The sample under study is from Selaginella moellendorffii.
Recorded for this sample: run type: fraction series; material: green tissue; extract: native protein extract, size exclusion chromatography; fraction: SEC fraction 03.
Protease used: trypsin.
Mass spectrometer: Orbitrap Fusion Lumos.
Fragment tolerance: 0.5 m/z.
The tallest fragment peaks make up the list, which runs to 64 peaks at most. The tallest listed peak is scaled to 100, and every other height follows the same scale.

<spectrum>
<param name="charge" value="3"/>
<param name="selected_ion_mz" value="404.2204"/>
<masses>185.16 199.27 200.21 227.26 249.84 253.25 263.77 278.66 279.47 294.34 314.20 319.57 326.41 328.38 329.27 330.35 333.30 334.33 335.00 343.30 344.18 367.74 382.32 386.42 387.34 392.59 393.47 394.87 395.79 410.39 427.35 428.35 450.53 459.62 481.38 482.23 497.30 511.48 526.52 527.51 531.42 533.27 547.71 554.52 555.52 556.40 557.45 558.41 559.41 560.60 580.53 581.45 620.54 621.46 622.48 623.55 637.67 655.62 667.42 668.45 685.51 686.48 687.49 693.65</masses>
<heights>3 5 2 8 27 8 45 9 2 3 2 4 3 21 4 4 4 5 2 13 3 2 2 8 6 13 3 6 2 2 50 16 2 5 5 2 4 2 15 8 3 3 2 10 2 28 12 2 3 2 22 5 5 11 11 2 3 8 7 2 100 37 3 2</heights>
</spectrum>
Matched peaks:
294.34 → y2
556.40 → y4
685.51 → y5
343.30 → y5^2+
427.35 → b4
526.52 → b5
263.77 → b5^2+
655.62 → b6
328.38 → a3 or b6^2+
557.45 → y4 iso1
686.48 → y5 iso1
ID: KINAVEFDFK
Reliability: 99%
Close rivals: nothing close
PTMs: none
Elemental formula: C57H87N13O16
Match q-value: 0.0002